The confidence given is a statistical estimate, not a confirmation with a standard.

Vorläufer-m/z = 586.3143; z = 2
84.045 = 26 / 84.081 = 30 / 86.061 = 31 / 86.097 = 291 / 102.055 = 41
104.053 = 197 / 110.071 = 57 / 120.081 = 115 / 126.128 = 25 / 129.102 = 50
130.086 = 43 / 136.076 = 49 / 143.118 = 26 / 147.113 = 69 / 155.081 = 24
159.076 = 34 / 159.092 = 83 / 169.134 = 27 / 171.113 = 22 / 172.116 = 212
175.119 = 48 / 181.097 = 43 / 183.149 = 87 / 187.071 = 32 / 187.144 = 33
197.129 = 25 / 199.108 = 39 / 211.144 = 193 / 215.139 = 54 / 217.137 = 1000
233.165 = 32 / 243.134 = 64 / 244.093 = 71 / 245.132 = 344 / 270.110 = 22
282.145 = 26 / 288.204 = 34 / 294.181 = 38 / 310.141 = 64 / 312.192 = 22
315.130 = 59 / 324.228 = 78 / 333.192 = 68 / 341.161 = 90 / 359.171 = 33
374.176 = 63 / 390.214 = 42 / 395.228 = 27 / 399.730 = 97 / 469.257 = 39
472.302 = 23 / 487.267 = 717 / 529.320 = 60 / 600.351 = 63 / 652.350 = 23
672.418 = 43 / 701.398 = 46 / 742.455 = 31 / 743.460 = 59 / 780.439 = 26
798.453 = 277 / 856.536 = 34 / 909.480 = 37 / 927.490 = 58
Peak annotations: 147.113: y1 | 333.192: y2 | 390.214: y3 | 487.267: y4 | 600.351: y5 | 701.398: y6 | 798.453: y7 | 399.730: y7 2+ | 927.490: y8 | 245.132: b2 | 374.176: b3 | 129.102: y1-H2O | 130.086: y1-NH3 | 469.257: y4-H2O | 780.439: y7-H2O | 909.480: y8-H2O | 217.137: a2 | 155.081: internal-PG | 171.113: internal-PT-CO | 181.097: internal-PT-H2O | 183.149: internal-LP-CO | 187.144: internal-TL-CO | 197.129: internal-TL-H2O | 199.108: internal-PT | 211.144: internal-LP | 215.139: internal-TL | 243.134: internal-LE | 294.181: internal-PTL-H2O | 312.192: internal-PTL | 341.161: internal-PGW | 652.350: internal-PTLPGW | 84.045: Imm-E-H2O | 84.081: Imm-K-NH3 | 86.097: Imm-L/I | 102.055: Imm-E | 104.053: Imm-M | 159.092: Imm-W
Sequence: MLEPTLPGWK 0.99
Formula: C55H86N12O14S; Calculated monoisotopic mass: 1170.6107 Da; Cleavages seen: 8 of 9; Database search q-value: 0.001; Observed mass: 1170.614 Da; Termini: one end was not made by the enzyme

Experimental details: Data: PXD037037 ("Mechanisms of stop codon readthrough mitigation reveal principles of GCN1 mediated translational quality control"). Species in the dataset: Caenorhabditis elegans and Homo sapiens. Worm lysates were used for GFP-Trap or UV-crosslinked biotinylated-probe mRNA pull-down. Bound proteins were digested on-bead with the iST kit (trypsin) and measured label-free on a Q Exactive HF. The digest was prepared with trypsin. Fragment spectra were generated by HCD and measured on Q Exactive HF.